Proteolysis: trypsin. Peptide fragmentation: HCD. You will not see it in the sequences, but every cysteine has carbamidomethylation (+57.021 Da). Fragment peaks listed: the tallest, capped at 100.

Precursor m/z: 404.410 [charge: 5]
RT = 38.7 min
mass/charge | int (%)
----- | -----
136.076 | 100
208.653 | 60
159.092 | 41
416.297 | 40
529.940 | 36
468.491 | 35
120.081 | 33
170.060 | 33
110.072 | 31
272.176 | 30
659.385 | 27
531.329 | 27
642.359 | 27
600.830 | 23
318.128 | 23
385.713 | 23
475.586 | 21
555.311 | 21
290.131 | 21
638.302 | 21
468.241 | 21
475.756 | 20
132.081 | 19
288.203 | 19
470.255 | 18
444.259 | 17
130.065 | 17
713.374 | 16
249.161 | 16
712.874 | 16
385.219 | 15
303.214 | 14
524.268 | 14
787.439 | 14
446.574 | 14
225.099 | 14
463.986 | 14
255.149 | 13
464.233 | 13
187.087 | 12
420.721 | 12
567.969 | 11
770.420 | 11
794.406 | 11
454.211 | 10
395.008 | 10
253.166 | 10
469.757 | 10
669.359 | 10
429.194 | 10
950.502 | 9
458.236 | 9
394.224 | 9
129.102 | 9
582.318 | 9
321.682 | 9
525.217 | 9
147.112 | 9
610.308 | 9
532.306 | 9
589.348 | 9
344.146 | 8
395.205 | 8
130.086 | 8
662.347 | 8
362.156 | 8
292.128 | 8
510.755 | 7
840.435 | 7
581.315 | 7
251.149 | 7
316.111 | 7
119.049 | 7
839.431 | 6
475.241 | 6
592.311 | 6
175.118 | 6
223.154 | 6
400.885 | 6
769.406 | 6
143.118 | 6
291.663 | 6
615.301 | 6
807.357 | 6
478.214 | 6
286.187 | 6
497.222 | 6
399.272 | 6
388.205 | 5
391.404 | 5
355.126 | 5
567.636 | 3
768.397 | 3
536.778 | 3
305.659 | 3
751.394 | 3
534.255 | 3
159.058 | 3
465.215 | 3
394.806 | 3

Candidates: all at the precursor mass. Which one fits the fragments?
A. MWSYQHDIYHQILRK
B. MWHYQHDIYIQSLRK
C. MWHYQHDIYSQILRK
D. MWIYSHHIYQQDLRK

D
Number of matched b and y ions: 7 for A, 6 for B, 7 for C and 22 for D.

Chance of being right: 90%
Peak labels:
| m/z | ion |
|---|---|
| 147.112 | y_1 |
| 303.214 | y_2 |
| 416.297 | y_3 |
| 208.653 | y_3++ |
| 531.329 | y_4 |
| 659.385 | y_5 |
| 787.439 | y_6 |
| 394.224 | y_6++ |
| 950.502 | y_7 |
| 475.756 | y_7++ |
| 532.306 | y_8++ |
| 600.830 | y_9++ |
| 400.885 | y_9+++ |
| 669.359 | y_10++ |
| 446.574 | y_10+++ |
| 712.874 | y_11++ |
| 475.586 | y_11+++ |
| 794.406 | y_12++ |
| 529.940 | y_12+++ |
| 567.636 | y_13+++ |
| 318.128 | b_2 |
| 478.214 | b_7++ |
| 129.102 | y_1-H2O |
| 130.086 | y_1-NH3 |
| 286.187 | y_2-NH3 |
| 399.272 | y_3-NH3 |
| 642.359 | y_5-NH3 |
| 321.682 | y_5-NH3++ |
| 770.420 | y_6-NH3 |
| 385.219 | y_6-H2O++ |
| 385.713 | y_6-NH3++ |
| 592.311 | y_9-NH3++ |
| 290.131 | a_2 |
| 223.154 | internal HI-CO |
| 225.099 | internal SH |
| 251.149 | internal HI |
| 292.128 | internal YQ |
| 344.146 | internal SHH-H2O |
| 362.156 | internal SHH |
| 475.241 | internal SHHI |
| 110.072 | immonium H |
| 136.076 | immonium Y |
| 159.092 | immonium W |
| 713.374 | y_11++ 13C |